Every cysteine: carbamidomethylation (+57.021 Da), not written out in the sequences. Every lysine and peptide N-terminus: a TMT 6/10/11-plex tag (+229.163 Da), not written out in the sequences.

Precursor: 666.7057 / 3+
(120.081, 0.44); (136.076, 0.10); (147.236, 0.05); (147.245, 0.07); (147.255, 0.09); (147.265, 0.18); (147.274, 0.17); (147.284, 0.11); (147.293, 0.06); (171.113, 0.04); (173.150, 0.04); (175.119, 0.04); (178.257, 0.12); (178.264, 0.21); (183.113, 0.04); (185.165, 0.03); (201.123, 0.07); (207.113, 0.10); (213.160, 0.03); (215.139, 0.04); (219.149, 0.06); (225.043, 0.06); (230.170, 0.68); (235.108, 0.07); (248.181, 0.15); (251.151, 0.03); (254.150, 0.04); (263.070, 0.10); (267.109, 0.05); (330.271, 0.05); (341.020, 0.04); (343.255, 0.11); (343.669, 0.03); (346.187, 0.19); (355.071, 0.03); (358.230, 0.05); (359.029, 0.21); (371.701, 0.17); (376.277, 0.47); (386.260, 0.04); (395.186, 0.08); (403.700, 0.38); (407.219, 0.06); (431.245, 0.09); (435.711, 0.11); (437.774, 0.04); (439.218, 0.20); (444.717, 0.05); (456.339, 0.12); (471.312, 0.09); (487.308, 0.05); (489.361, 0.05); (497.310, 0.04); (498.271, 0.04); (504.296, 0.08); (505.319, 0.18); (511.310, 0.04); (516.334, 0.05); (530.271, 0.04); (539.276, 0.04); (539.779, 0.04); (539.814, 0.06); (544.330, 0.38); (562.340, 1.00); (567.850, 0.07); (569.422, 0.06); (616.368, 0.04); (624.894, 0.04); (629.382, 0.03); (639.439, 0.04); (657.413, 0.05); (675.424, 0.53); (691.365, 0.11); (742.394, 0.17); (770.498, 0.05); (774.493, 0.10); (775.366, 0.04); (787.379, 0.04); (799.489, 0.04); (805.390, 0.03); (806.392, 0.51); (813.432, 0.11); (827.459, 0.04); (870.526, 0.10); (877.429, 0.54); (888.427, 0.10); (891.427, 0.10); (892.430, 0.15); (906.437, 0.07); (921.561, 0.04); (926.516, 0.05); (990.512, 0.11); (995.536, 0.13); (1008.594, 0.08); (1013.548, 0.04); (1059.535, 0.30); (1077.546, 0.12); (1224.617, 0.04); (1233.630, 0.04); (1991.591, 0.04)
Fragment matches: 120.08 (imm(F)), 171.11 (internal LG), 183.11 (internal IS-H2O), 185.17 (internal VL-CO), 201.12 (internal IS), 207.11 (internal SF-CO), 213.16 (internal VL), 230.17 (cleaved tag), 235.11 (internal SF), 263.07 (internal M[+15.9949]D), 376.28 (y(1)), 431.25 (b(2)), 487.31 (y(2)-H2O), 505.32 (y(2)), 516.33 (a(3)), 544.33 (b(3)), 562.34 (y(3)), 657.41 (y(4)-H2O), 675.42 (y(4)), 691.37 (b(4)), 742.39 (b(5)-CH4SO), 774.49 (y(5)), 806.39 (b(5)), 813.43 (b(6)-CH4SO), 877.43 (b(6)), 921.56 (y(6)), 926.52 (b(7)-CH4SO), 990.51 (b(7)), 1008.59 (y(7)), 1013.55 (b(8)-CH4SO), 1059.54 (b(8)-H2O), 1077.55 (b(8)), 1224.62 (b(9))
Match: SNLM[+15.9949]DAISFVLGEK
ID confidence: 0.99
PTMs: oxidation on M4; Formula: C83[13C]8H150N18[15N]2O27S; Error: +2.2 ppm; Intensity explained: 55%; Bonds covered: 12 of 13; Order not fixed by the main ion series: S1-N2

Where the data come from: Sample: Cricetulus griseus. Recorded for this sample: tmt channels: CHO-K1-IgG cells, CHL-YN-IgG cells, lung tissue (triplicates); fraction: 24. Protein cleavage by trypsin. Peptides were fragmented with HCD and the spectra were recorded on Orbitrap Fusion Lumos.